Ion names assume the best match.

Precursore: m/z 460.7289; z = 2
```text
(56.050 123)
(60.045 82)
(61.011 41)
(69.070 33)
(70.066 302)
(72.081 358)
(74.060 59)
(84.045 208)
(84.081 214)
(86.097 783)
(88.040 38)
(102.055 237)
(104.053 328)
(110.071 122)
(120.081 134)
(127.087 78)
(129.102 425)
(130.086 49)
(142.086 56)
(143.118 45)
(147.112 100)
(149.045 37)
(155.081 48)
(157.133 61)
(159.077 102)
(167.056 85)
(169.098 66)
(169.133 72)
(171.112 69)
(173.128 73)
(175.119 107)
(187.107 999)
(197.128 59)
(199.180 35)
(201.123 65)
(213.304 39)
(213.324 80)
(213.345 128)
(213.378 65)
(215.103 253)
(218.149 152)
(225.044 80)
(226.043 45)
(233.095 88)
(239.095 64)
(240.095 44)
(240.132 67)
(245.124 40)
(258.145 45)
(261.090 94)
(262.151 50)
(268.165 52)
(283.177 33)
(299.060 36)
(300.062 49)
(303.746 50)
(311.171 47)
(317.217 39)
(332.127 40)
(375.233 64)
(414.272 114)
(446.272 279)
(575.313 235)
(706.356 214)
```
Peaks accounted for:
175.119: y1 +R
262.151: y2 +S
375.233: y3 +L
446.272: y4 +A
575.313: y5 +E
706.356: y6 +M
215.103: b2 +DV
245.124: y2-NH3
88.040: a1
187.107: a2
173.128: LS-CO internal
201.123: LS internal
233.095: ME-CO internal
261.090: ME internal
332.127: MEA internal
60.045: S immonium
72.081: V immonium
84.045: E-H2O immonium
86.097: L/I immonium
102.055: E immonium
104.053: M immonium
Peptide: DVMEALSR - 0.99
Formula: C37H65N11O14S
Precursor error: -0.1 ppm
Bonds covered: 6 of 7
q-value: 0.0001
From protein: Glycine--tRNA ligase beta subunit (glyS, A0ABM9MSU6)
Residues: 577-584
Species: Fructobacillus tropaeoli
Order not shown by the fragments: D1-V2

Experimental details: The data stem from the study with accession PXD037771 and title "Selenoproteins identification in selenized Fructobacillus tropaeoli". The material is from Fructobacillus tropaeoli. Sample conditions: strain: CRL 2034; material: cell-free extract; medium: MRSf; time: 24 h growth; extract: size-exclusion chromatography selenium peak fraction, trypsin digest. Peptides were produced with trypsin as the protease. Fragment spectra were generated by HCD and measured on Q Exactive HF.